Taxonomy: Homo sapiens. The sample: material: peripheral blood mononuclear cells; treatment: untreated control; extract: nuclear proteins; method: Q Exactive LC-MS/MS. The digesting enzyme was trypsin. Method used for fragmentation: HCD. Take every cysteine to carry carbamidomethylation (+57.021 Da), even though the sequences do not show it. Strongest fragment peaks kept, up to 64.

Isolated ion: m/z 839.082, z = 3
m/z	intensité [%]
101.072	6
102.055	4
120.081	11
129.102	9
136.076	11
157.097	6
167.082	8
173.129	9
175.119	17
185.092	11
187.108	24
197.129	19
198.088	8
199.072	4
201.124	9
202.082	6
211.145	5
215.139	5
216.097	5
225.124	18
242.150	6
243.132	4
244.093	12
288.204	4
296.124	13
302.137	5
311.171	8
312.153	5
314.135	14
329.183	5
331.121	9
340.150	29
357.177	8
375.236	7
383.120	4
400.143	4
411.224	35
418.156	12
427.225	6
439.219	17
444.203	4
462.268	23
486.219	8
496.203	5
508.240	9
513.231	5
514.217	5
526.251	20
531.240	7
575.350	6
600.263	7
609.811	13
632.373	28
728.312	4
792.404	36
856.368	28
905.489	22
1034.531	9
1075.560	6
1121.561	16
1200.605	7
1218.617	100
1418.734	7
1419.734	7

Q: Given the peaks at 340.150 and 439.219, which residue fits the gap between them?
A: That is a gap of 99.069, so it matches valine (V) (residue mass 99.068).

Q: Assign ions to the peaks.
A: y1 +R = 175.119, y2 +L = 288.204, y3 +S = 375.236, y4 +S = 462.268, y5 +L = 575.350, y6 +G = 632.373, y7 +C = 792.404, y8 +L = 905.489, y9 +E = 1034.531, y10 +S = 1121.561, y11 +P = 1218.617, y11^2+ = 609.811, y13 +SL = 1418.734, b2 +[-17.0265]-QL = 225.124, b3 +D = 340.150, b4 +V = 439.219, b5 +S = 526.251, b8 +SNE = 856.368, y11-H2O = 1200.605, b5-H2O = 508.240, a2 = 197.129, a3 = 312.153, a4 = 411.224, int. PS-CO = 157.097, int. PS-H2O = 167.082, int. SL-CO = 173.129, int. PS = 185.092, int. VS = 187.108, int. QS-H2O = 198.088, int. SL = 201.124, int. SN = 202.082, int. LP = 211.145, int. EL-CO = 215.139, int. QS = 216.097, int. LQ = 242.150, int. EL = 243.132, int. NE = 244.093, int. PSE-H2O = 296.124, int. DVS = 302.137, int. LQS-H2O = 311.171, int. PSE = 314.135, int. LQS = 329.183, int. NEL = 357.177, int. SSNE = 418.156, Q immonium = 101.072, E immonium = 102.055, y13 M+1 = 1419.734

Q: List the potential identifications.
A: [-17.0265]-QLDVSSNELQSLPSELCGLSSLR (prob. 0.99)

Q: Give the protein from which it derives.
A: Leucine-rich repeat and calponin homology domain-containing protein 4 (LRCH4, O75427), residues 163 to 185.

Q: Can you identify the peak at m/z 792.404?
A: m/z 792.404 is y7: the last 7 residues (CGLSSLR), charge 1+.

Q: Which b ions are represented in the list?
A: b2, b3, b4, b5 and b8.